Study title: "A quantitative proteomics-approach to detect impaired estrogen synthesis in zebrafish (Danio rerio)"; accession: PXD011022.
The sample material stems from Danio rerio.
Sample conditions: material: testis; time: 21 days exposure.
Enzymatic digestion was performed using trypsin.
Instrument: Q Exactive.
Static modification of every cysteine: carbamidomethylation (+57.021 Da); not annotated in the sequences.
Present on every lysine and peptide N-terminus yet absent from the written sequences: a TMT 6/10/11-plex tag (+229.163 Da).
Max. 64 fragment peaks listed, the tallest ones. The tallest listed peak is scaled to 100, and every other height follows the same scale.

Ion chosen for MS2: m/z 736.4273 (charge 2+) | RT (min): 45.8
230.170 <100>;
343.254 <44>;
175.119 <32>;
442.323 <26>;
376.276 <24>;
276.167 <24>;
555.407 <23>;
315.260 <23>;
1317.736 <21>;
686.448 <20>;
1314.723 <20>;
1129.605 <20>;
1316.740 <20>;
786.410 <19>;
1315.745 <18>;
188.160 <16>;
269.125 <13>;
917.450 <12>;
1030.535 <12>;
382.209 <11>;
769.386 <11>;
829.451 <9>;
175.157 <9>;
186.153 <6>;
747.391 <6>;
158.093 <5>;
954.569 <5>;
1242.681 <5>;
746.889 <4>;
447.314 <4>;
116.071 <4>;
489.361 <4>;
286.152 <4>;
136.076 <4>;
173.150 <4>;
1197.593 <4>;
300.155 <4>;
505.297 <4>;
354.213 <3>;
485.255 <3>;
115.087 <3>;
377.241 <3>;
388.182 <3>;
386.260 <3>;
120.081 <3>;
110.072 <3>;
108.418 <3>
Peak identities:
175.119	y1 +R
786.410	y8
917.450	y9 +M
1030.535	y10 +I
1129.605	y11 +V
343.254	b1 +I
442.323	b2 +V
555.407	b3 +I
686.448	b4 +M
954.569	b8
158.093	y1-NH3
286.152	y2-H2O
388.182	y3-NH3
769.386	y8-NH3
315.260	a1
269.125	PGGG internal
382.209	PGGGI internal
230.170	cleaved tag
Interpretation: IVIMPGGGITER - 99%
Modified residues: only the fixed ones; Chemical formula: C62[13C]4H115N16[15N]O18S; Monoisotopic mass: 1470.8431 Da; Precursor error: -2.1 ppm; Bonds covered: 6 of 11; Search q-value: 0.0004; Protein match: Copper homeostasis protein cutC homolog (cutc, Q5XJE1); Residues whose order the peaks leave open: P5-G8, I9-E11